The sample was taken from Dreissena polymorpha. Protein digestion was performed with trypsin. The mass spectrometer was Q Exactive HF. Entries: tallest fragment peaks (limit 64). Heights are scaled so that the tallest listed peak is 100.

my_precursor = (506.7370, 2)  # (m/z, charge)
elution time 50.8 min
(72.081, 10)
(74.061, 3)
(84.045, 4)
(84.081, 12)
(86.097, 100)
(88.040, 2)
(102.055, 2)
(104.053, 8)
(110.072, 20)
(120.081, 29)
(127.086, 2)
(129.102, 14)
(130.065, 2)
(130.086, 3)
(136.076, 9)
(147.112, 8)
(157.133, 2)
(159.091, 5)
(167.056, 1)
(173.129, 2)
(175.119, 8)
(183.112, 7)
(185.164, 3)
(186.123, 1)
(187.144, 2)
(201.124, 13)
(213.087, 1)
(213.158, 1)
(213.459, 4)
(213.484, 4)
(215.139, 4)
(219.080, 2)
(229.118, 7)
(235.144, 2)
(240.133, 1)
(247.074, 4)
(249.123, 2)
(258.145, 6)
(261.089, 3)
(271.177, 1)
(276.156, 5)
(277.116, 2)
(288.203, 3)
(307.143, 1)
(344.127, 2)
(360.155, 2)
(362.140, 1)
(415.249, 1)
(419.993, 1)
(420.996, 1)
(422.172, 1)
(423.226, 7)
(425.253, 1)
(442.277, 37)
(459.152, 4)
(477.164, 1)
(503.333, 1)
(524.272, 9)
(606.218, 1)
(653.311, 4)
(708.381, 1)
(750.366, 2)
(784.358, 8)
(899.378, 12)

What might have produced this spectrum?
IDMETFEK, probability 99%

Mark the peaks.
74.061 is immonium T | 84.045 is immonium E-H2O | 84.081 is immonium K-NH3 | 86.097 is immonium L/I | 88.040 is immonium D | 102.055 is immonium E | 104.053 is immonium M | 120.081 is immonium F | 129.102 is y1-H2O | 130.086 is y1-NH3 | 147.112 is y1 | 201.124 is a2 | 219.080 is DM-CO internal | 229.118 is b2 | 247.074 is DM internal | 249.123 is TF internal | 258.145 is y2-H2O | 261.089 is ME internal | 276.156 is y2 | 277.116 is FE internal | 344.127 is MET-H2O internal | 360.155 is b3 | 362.140 is MET internal | 423.226 is y3 | 477.164 is DMET internal | 524.272 is y4 | 653.311 is y5 | 784.358 is y6 | 899.378 is y7

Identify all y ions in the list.
y1, y2, y3, y4, y5, y6 and y7.

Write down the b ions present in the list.
b2 and b3.

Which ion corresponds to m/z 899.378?
m/z 899.378 is due to y7, that is, the last 7 residues (DMETFEK), charge 1+.